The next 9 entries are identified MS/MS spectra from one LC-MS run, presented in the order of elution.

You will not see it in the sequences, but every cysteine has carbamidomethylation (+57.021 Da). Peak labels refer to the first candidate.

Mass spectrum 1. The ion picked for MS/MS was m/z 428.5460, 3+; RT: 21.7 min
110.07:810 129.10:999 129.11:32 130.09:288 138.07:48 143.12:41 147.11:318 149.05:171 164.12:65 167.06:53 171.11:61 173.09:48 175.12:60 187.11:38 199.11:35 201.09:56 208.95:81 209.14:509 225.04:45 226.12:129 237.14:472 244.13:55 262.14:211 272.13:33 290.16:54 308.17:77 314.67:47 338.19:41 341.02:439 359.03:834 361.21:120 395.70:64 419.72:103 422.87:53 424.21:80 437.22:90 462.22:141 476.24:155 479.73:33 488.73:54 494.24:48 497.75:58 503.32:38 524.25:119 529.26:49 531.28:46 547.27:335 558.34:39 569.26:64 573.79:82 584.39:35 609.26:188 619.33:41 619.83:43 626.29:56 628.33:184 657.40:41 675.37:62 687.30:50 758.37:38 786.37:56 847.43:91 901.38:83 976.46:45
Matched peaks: 129.10 (y1-H2O), 110.07 (H immonium), 209.14 (a2), 237.14 (b2), 547.27 (y5), 147.11 (y1), 130.09 (y1-NH3), 262.14 (y2), 609.26 (b6), 476.24 (y4), 462.22 (b9²⁺), 361.21 (y3), 524.25 (y10²⁺), 847.43 (y8), 437.22 (b4), 573.79 (y11²⁺), 424.21 (y8²⁺), 308.17 (b3), 569.26 (b11²⁺), 395.70 (y7²⁺), 675.37 (y6), 171.11 (int. VA), 201.09 (int. AE), 244.13 (y2-H2O), 290.16 (b3-H2O), 488.73 (y9²⁺), 422.87 (precursor-NH3³⁺), 529.26 (y5-H2O), 173.09 (int. AE-CO), 494.24 (b5), 976.46 (y9), 338.19 (y6²⁺), 143.12 (int. VA-CO), 479.73 (y9-H2O²⁺)
Suggested sequence: HVAEGDKADVDK
Estimated probability: 99%

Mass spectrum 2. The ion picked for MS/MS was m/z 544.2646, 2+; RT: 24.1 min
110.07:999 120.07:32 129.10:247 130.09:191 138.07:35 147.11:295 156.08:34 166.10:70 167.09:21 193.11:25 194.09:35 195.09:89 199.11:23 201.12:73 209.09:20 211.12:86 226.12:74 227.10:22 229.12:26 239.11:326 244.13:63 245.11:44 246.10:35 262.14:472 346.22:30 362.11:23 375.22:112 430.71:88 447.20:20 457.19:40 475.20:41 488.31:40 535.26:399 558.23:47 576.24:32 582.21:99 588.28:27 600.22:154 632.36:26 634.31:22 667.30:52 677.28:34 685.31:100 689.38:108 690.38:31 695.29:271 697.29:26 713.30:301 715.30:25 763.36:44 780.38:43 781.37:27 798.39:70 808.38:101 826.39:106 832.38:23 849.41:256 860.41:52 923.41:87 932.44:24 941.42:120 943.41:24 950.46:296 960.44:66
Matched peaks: 110.07 (H immonium), 262.14 (y2), 535.26 (precursor-H2O²⁺), 239.11 (b2), 713.30 (b7), 950.46 (y9), 147.11 (y1), 695.29 (b7-H2O), 849.41 (y8), 129.10 (y1-H2O), 130.09 (y1-NH3), 600.22 (b6), 941.42 (b9), 375.22 (y3), 689.38 (y7), 826.39 (b8), 808.38 (b8-H2O), 685.31 (a7), 582.21 (b6-H2O), 923.41 (b9-H2O), 211.12 (a2), 201.12 (int. SL), 798.39 (a8), 244.13 (y2-H2O), 245.11 (y2-NH3), 488.31 (y4), 632.36 (y6), 229.12 (int. ID), 932.44 (y9-H2O), 832.38 (y8-NH3)
Suggested sequence: HTCGGSLIDK
Estimated probability: 99%

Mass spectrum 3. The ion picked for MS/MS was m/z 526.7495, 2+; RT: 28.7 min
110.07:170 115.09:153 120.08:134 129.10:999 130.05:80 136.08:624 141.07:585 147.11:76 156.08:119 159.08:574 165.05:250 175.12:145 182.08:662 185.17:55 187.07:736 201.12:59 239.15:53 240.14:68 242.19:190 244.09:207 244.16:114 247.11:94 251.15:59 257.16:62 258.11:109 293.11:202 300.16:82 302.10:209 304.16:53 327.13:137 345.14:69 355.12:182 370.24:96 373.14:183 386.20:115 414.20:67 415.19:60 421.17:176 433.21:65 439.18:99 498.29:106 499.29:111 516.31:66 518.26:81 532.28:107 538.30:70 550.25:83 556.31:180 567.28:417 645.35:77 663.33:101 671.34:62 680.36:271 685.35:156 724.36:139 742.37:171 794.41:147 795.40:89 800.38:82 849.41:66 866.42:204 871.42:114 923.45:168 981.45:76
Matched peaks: 187.07 (b2), 182.08 (y1), 136.08 (Y immonium), 159.08 (a2), 567.28 (y4), 680.36 (y5), 302.10 (int. DGE), 244.09 (b3), 866.42 (y7), 293.11 (y2-H2O), 242.19 (int. IK), 373.14 (b4), 355.12 (b4-H2O), 421.17 (y3-H2O), 742.37 (b7), 724.36 (b7-H2O), 386.20 (int. KQE), 871.42 (b8), 499.29 (int. EIKQ), 439.18 (y3), 370.24 (int. IKQ), 550.25 (y4-NH3), 300.16 (int. GEI), 981.45 (y8), 345.14 (a4), 257.16 (int. KQ), 415.19 (int. DGEI)
Suggested sequence: ADGEIKQEY
Estimated probability: 99%

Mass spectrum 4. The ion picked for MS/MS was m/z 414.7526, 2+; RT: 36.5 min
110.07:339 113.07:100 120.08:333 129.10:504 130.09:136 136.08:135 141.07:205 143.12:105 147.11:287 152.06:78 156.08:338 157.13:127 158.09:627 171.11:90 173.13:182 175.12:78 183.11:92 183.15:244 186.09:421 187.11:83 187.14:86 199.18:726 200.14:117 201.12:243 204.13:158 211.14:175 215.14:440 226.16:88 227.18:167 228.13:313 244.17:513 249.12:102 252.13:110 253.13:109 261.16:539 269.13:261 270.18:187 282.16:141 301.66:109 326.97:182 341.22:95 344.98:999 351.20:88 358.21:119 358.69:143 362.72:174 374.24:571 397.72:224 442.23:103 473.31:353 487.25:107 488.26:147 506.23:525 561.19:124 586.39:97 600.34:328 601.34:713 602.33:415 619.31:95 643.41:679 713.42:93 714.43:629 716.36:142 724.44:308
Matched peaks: 643.41 (y7), 158.09 (a2), 374.24 (y4), 261.16 (y3), 129.10 (y1-H2O), 186.09 (b2), 473.31 (y5), 228.13 (int. IGG), 147.11 (y1), 270.18 (int. GLV), 204.13 (y2), 130.09 (y1-NH3), 586.39 (y6), 341.22 (int. AGLV), 187.11 (y2-NH3)
Suggested sequence: NAGLVIGGK
Estimated probability: 99%

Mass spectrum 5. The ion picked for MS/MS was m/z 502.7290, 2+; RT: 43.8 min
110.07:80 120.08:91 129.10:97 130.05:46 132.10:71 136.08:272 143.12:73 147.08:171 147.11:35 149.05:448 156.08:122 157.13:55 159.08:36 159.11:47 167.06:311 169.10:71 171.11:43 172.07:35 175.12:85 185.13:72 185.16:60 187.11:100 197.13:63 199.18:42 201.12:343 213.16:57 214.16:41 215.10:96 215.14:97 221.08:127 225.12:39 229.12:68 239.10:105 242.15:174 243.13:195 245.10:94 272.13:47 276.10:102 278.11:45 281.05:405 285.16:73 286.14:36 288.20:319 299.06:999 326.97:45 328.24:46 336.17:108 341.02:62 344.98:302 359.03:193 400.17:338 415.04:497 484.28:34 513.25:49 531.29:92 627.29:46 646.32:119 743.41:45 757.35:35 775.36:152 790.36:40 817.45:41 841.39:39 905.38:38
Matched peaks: 400.17 (y3), 136.08 (Y immonium), 156.08 (y1), 336.17 (y3-CH4SO), 187.11 (a2), 215.10 (b2), 110.07 (H immonium), 513.25 (y4), 627.29 (y5), 790.36 (y6), 841.39 (y7-CH4SO), 905.38 (y7)
Suggested sequence: VDYNLPM[Oxidation]H
Estimated probability: 90%

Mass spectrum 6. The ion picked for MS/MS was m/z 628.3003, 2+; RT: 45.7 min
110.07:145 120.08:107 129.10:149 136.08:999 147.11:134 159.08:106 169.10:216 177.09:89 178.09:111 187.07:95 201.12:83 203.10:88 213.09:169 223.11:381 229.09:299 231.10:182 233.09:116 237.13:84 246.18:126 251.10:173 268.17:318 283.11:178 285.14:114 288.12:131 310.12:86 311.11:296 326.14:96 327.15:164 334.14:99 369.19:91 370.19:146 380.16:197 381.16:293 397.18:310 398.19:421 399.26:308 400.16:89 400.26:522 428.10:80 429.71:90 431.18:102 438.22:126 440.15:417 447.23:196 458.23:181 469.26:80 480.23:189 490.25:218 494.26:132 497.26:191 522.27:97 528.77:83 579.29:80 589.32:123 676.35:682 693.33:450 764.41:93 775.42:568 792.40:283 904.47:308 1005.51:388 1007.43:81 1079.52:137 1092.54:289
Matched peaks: 693.33 (b7), 792.40 (b8), 447.23 (b9²⁺), 110.07 (H immonium), 1079.52 (b11), 438.22 (b9-H2O²⁺), 159.08 (y2-H2O), 522.27 (b5), 764.41 (a8), 177.09 (y2), 237.13 (b2), 579.29 (b6)
Suggested sequence: HVGDLGNVTADAS
Estimated probability: 85%

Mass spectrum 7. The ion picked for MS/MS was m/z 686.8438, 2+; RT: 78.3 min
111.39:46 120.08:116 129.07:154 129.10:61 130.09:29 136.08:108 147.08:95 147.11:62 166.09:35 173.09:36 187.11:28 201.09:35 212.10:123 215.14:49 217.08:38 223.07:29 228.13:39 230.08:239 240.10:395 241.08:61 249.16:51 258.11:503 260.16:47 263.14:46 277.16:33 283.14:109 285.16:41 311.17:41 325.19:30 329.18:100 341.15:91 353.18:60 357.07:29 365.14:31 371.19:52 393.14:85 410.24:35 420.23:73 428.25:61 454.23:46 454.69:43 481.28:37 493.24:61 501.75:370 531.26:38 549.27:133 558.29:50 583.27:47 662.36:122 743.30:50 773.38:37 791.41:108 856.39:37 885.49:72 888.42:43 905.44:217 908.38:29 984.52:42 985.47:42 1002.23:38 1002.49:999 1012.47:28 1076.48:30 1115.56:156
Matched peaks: 1002.49 (y8), 258.11 (b2), 240.10 (b2-H2O), 501.75 (y8²⁺), 905.44 (y7), 549.27 (y4), 212.10 (int. PN), 662.36 (y5), 791.41 (y6), 341.15 (int. PNE), 420.23 (y3), 147.11 (y1), 493.24 (y8-NH3²⁺), 241.08 (b2-NH3), 129.10 (y1-H2O), 353.18 (b3-H2O), 371.19 (b3), 743.30 (int. PNELEC), 558.29 (y9²⁺), 583.27 (int. PNELE), 454.23 (int. LPNE), 888.42 (y7-NH3), 985.47 (y8-NH3), 531.26 (y4-H2O), 325.19 (int. LPN), 130.09 (y1-NH3)
Suggested sequence: EQLPNELECLK
Estimated probability: 99%

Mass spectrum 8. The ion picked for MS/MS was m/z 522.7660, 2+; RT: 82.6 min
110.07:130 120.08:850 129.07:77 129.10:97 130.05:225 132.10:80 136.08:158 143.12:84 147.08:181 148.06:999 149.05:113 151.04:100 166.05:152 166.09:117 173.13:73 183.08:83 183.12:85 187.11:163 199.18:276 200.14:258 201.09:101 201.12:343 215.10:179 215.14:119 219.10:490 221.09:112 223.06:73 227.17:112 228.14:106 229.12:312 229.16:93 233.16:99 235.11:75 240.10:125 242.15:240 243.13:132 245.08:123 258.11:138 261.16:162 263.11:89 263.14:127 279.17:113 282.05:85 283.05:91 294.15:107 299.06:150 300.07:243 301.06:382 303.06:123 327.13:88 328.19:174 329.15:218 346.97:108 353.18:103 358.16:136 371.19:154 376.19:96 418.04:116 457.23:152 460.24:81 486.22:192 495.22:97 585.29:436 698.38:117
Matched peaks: 148.06 (y1), 219.10 (y2), 585.29 (b5), 130.05 (y1-H2O), 329.15 (y3-H2O), 486.22 (int. DLEQ), 215.10 (b2), 328.19 (b3), 187.11 (a2), 371.19 (int. LEQ), 457.23 (b4), 698.38 (b6), 353.18 (int. LEQ-H2O), 201.09 (y2-H2O), 460.24 (y4)
Suggested sequence: VDLEQIQAE
Estimated probability: 99%

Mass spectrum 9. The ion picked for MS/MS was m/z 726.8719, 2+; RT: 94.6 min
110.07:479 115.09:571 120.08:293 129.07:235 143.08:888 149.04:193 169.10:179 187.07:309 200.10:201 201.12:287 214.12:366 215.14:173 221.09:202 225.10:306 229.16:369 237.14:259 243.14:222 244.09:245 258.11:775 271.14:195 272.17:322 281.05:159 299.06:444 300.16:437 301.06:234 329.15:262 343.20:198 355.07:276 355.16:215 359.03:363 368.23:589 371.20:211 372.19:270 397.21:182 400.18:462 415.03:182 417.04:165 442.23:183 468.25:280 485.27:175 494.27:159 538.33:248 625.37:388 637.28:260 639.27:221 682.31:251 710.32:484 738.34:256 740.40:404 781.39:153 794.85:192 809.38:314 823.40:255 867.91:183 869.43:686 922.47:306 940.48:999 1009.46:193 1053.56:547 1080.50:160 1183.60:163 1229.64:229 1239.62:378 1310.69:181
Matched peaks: 940.48 (y9), 143.08 (b2), 258.11 (int. AGE), 869.43 (y8), 368.23 (y3), 115.09 (a2), 1053.56 (y10), 110.07 (H immonium), 400.18 (b5), 300.16 (int. GEL), 740.40 (y7), 625.37 (y6), 1239.62 (y12), 214.12 (b3), 922.47 (y9-H2O), 329.15 (int. AAGE), 538.33 (y5), 200.10 (int. AAG), 271.14 (b4)
Suggested sequence: AAAGELAEDSGLHVL
Estimated probability: 99%

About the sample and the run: The sample was sourced from Danio rerio. Zebrafish carrying CRISPR knockout alleles of naa80, the actin N-terminal acetyltransferase, were used to test whether Naa80 acetylates actins in vivo. Skeletal muscle, heart and gut from wild-type, heterozygous and homozygous (two allele) adult fish were analysed by shotgun proteomics to read actin N-terminal acetylation status. Conditions of this sample: material: gut; genotype: wild type. Enzyme used for proteolysis: trypsin. Measured on Orbitrap Exploris 480 (HCD).